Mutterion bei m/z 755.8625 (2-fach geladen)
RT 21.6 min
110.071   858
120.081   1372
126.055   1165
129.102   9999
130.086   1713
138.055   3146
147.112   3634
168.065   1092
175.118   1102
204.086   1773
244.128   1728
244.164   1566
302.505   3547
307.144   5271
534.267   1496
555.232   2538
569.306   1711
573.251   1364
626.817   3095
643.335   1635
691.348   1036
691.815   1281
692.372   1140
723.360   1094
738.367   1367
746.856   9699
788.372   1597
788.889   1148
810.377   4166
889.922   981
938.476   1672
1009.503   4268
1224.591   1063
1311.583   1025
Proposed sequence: EEDKAKFENLC[+57.0215]K - 99%
Mods: carbamidomethylation on C11
Precursor mass error: -1.9 ppm
Share of listed intensity explained: 67%
Bonds covered: 9 of 11
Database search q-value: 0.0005
Source protein: Heat shock protein 83 (A0A7M7J988)
Residues: 552-563
Species: Nasonia vitripennis
Observed mass: 1509.710 Da
Order not fixed by the main ion series: F7-E8, N9-L10
Interpreted peaks:
147.112: y1
307.144: y2
534.267: y4
810.377: y6
938.476: y7
1009.503: y8
569.306: y9 2+
626.817: y10 2+
691.348: y11 2+
573.251: b5
129.102: y1-H2O
130.086: y1-NH3
555.232: b5-H2O
746.856: parent-H2O 2+
244.128: int DK
120.081: imm. F

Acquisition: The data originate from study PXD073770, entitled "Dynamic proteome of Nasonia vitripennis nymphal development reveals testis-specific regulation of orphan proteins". Source species: Nasonia vitripennis. The sample was digested using trypsin. Spectra were acquired on Q Exactive HF.